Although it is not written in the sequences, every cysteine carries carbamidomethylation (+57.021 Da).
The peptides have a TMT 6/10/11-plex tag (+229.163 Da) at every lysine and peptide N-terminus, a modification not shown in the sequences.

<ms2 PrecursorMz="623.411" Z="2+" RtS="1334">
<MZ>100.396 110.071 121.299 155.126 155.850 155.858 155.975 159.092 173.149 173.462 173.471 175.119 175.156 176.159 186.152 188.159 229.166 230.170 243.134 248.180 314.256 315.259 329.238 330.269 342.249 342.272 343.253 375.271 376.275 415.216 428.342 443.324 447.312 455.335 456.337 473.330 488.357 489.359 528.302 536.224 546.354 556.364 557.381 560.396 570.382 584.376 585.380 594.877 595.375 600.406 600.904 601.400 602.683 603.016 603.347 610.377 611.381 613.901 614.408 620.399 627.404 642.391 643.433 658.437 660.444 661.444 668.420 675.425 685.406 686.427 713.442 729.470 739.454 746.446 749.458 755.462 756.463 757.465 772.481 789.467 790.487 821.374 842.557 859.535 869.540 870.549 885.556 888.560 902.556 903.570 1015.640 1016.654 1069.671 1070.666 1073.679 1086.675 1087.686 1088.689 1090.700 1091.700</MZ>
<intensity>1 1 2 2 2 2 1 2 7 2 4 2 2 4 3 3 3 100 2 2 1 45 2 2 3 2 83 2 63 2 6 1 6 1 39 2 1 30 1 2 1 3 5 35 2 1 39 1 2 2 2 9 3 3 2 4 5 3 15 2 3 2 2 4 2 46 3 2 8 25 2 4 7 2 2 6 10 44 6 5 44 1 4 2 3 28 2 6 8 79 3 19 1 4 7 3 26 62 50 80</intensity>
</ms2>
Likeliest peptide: IIETAIK - 50%; or LLETAIK - 50%
Peak annotations (best match):
- 230.17: whole tag
- 243.13: int IE
- 315.26: a1
- 343.25: b1
- 376.28: y1
- 415.22: int IETA
- 428.34: a2
- 456.34: b2
- 489.36: y2
- 557.38: a3
- 560.40: y3
- 585.38: b3
- 614.41: precursor-H2O^2
- 643.43: y4-H2O
- 658.44: a4
- 661.44: y4
- 668.42: b4-H2O
- 686.43: b4
- 729.47: a5
- 739.45: b5-H2O
- 757.47: b5
- 772.48: y5-H2O
- 790.49: y5
- 842.56: a6
- 870.55: b6
- 885.56: y6-H2O
- 903.57: y6
Likely co-fragmented peptide: IINDALK (2+, m/z 622.90): b3 570.38, y4 675.43, b4 685.41, y5 789.47, y6 902.56

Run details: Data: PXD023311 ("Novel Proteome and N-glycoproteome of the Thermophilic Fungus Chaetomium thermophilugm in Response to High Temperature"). Species of origin: Thermochaetoides thermophila. enzyme=trypsin. Spectra were recorded on Q Exactive Plus using HCD fragmentation.